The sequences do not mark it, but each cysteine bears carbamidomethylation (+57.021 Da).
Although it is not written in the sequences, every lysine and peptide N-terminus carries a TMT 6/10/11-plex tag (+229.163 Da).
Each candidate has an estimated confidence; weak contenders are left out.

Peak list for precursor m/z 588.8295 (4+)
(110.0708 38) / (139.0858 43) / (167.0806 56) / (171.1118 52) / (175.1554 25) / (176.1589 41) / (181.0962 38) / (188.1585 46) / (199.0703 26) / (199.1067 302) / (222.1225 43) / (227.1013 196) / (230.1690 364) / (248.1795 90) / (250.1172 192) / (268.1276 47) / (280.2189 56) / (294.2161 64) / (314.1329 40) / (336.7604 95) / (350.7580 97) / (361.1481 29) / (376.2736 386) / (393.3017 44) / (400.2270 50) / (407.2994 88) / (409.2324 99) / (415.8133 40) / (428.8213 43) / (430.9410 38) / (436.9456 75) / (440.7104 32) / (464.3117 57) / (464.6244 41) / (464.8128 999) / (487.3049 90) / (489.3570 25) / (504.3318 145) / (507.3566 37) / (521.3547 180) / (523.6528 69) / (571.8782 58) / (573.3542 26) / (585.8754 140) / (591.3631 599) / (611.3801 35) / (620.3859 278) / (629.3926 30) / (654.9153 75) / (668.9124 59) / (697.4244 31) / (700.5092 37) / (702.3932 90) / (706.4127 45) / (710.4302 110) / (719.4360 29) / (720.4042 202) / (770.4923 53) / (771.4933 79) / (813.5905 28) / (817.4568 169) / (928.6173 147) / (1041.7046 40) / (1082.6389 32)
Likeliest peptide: KLIDLES(ph)PTPESQK
Probability correct: 0.98
Modifications: phosphorylation on S7 | Theoretical neutral mass: 2351.2958 Da | Error: -2.9 ppm | Intensity explained: 73% | From protein: Signal-induced proliferation-associated 1-like protein 1 (SIPA1L1, O43166) | Location: 1543-1556 | Protein's organism: Homo sapiens | Precursor neutral mass: 2351.289 Da | Residues the ladder does not order: S7-T9
Ions assigned:
464.8128: b4^2+
591.3631: y3
376.2736: y1
230.1690: tag ion
199.1067: int. PT
620.3859: b7-H3PO4^2+
720.4042: y4
227.1013: int. PE
521.3547: b5^2+
817.4568: y5
928.6173: b4
504.3318: y2
585.8754: b6^2+
409.2324: y5^2+
350.7580: b2^2+
487.3049: y2-NH3
702.3932: y4-H2O
407.2994: b3^2+
294.2161: b1^2+
668.9124: b8-H3PO4^2+
171.1118: int. PT-CO
400.2270: y5-H2O^2+
314.1329: int. PES
1041.7046: b5
181.0962: int. PT-H2O
700.5092: b2
719.4360: b9-H3PO4^2+
813.5905: b3
573.3542: y3-H2O

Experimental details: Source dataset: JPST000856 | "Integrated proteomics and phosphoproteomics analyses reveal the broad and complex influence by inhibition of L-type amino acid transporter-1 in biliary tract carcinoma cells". The sample was sourced from Homo sapiens. The sample: strain: KKU-213; material: biliary tract cancer cells; extract: IMAC phosphopeptide enrichment. Protein cleavage by trypsin. Source instrument: Q Exactive.